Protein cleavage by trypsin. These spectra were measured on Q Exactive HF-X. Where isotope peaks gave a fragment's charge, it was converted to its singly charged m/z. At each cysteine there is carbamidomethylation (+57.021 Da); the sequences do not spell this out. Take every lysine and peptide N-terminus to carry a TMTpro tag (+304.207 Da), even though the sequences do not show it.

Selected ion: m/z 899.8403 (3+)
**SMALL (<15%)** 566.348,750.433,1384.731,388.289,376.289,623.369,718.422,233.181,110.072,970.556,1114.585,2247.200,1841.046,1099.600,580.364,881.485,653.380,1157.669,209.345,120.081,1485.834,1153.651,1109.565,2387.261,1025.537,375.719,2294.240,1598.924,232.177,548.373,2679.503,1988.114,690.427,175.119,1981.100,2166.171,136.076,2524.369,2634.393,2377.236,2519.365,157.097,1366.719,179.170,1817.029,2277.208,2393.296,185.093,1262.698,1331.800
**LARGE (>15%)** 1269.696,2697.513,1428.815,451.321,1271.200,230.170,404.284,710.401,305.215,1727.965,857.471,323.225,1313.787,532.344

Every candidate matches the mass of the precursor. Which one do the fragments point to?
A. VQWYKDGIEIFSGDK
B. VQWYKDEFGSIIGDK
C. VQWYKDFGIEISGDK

A: VQWYKDGIEIFSGDK. b and y ions with a match: 24 for A, 15 for B and 17 for C.

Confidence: firm
Fragment assignments: 120.081 = immonium F; 136.076 = immonium Y; 305.215 = tag ion; 376.289 = a1; 404.284 = b1; 451.321 = y1; 532.344 = b2; 566.348 = y2; 623.369 = y3; 690.427 = a3; 710.401 = y4; 718.422 = b3; 857.471 = y5; 881.485 = b4; 970.556 = y6; 1099.600 = y7; 1269.696 = y9; 1313.787 = b5; 1366.719 = y10-H2O; 1384.731 = y10; 1428.815 = b6; 1485.834 = b7; 1598.924 = b8; 1727.965 = b9; 1817.029 = y11; 1841.046 = b10; 1988.114 = b11; 2166.171 = y13; 2247.200 = b14; 2277.208 = y14-NH3; 2294.240 = y14; 2697.513 = prec